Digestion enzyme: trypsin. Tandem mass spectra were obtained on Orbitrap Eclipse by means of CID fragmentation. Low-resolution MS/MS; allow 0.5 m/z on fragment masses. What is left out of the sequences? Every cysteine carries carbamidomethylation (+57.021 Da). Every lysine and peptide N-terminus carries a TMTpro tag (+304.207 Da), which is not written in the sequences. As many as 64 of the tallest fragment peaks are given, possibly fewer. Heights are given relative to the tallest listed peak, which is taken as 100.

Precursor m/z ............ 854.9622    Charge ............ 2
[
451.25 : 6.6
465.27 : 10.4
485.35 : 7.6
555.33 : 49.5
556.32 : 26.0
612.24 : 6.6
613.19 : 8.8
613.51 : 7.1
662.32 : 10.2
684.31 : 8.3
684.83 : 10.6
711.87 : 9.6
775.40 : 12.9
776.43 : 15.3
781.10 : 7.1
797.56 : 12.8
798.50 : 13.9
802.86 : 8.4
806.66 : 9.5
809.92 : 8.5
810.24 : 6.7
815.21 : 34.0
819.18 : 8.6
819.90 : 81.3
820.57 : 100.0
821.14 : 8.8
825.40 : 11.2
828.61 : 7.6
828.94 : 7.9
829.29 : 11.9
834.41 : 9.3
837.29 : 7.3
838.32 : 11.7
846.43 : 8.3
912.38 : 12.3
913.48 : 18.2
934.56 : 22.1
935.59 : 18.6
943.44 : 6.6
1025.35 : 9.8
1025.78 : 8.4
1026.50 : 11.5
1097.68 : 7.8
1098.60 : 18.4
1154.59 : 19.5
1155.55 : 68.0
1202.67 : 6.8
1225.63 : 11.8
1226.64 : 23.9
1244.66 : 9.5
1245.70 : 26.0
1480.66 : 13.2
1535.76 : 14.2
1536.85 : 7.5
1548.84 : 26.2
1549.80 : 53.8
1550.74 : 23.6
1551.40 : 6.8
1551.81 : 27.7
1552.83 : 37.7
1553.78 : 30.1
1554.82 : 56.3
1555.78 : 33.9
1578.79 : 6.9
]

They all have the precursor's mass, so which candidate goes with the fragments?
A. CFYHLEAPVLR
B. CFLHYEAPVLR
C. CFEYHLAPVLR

Option: A; peptide: CFYHLEAPVLR. Matches (b and y ions) = 15 for A, 11 for B and 9 for C.

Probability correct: 0.99
What each peak is: 465.27 [b(1)]; 555.33 [y(5)]; 612.24 [b(2)]; 613.51 [b(7)++]; 684.31 [y(6)]; 775.40 [b(3)]; 797.56 [y(7)]; 912.38 [b(4)]; 934.56 [y(8)]; 1025.35 [b(5)]; 1097.68 [y(9)]; 1154.59 [b(6)]; 1225.63 [b(7)]; 1226.64 [y(10)-H2O]; 1244.66 [y(10)]